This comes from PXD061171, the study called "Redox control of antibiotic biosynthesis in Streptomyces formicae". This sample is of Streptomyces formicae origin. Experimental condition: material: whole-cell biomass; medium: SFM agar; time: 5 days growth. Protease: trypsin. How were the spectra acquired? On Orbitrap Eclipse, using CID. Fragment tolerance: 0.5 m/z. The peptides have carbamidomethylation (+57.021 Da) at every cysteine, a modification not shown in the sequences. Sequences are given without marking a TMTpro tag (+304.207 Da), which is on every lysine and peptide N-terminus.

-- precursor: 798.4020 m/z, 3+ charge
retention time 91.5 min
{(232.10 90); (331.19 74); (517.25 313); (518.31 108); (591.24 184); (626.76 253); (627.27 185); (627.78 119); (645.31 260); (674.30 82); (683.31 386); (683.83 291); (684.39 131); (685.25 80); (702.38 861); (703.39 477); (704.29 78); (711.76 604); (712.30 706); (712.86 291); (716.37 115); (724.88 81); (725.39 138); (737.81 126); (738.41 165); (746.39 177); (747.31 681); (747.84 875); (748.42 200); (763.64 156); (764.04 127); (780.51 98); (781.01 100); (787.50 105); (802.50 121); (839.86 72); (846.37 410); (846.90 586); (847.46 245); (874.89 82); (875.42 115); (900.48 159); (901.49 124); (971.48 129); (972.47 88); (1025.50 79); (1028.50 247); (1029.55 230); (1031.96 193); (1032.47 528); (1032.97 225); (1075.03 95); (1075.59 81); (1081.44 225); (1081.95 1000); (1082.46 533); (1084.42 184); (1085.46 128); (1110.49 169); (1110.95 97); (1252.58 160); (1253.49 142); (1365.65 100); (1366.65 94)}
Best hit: LM[Oxidation]CEDDPALGAVVGQWVGR
Assignment confidence: 99%
Mods: oxidation on M2; Precursor mass error: +0.1 ppm; Intensity explained: 54%; Cleavages seen: 12 of 18; Source protein: cAMP-binding proteins-catabolite gene activator and regulatory subunit of cAMP-dependent protein kinase (KY5_7547, A0A291QM98); Protein positions: 108-126; Measured neutral mass: 2392.184 Da
Annotated peaks: 232.10 is y2; 331.19 is y3; 517.25 is y4; 645.31 is y5; 702.38 is y6; 900.48 is y8; 971.48 is y9; 1028.50 is y10; 725.39 is b3; 1084.42 is b6; 1252.58 is b8; 1365.65 is b9; 683.31 is b9^2; 712.30 is b10^2; 747.84 is b11^2; 846.90 is b13^2; 875.42 is b14^2; 1032.47 is b16^2; 1081.95 is b17^2; 1110.49 is b18^2; 674.30 is b9-18^2; 738.41 is b11-18^2; 518.31 is y4 M+1; 703.39 is y6 M+1; 972.47 is y9 M+1; 1085.46 is b6 M+1; 1253.49 is b8 M+1; 1366.65 is b9 M+1